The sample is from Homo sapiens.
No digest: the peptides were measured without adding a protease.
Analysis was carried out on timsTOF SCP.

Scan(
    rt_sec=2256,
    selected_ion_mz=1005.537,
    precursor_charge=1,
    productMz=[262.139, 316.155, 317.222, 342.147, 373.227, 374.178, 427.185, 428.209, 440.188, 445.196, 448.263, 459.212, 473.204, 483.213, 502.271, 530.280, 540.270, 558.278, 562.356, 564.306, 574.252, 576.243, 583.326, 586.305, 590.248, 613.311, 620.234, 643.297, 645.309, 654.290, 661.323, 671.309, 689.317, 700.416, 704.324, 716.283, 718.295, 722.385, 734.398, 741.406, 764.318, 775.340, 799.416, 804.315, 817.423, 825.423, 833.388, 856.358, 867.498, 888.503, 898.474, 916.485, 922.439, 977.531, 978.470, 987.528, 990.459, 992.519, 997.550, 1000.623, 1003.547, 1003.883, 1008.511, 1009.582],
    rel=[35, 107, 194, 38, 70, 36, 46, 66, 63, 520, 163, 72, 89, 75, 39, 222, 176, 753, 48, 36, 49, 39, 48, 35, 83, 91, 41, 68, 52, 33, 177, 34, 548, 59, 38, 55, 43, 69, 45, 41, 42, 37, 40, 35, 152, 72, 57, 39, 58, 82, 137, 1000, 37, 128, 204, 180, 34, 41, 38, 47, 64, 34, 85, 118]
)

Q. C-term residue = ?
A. A (alanine).

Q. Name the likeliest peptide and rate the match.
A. SEVELMKVA (prob. 99%)

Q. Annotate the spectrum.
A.
- b8, 916.485
- b5, 558.278
- b6, 689.317
- b4, 445.196
- a5, 530.280
- y3, 317.222
- p-H2O, 987.528
- a6, 661.323
- b5-H2O, 540.270
- y4, 448.263
- b7, 817.423
- b8-H2O, 898.474
- b3, 316.155
- a8, 888.503
- int. LMK, 373.227
- b4-H2O, 427.185
- b7-H2O, 799.416
- int. ELMK, 502.271
- int. ELM, 374.178
- b6-H2O, 671.309

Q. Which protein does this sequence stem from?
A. Ornithine decarboxylase (ODC1, P11926), residues 135 to 143.

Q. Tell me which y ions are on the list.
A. y3 and y4.

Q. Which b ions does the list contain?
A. b3, b4, b5, b6, b7 and b8.

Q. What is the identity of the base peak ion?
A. m/z 916.485 is identified as b8, representing the first 8 residues (SEVELMKV), charge 1+.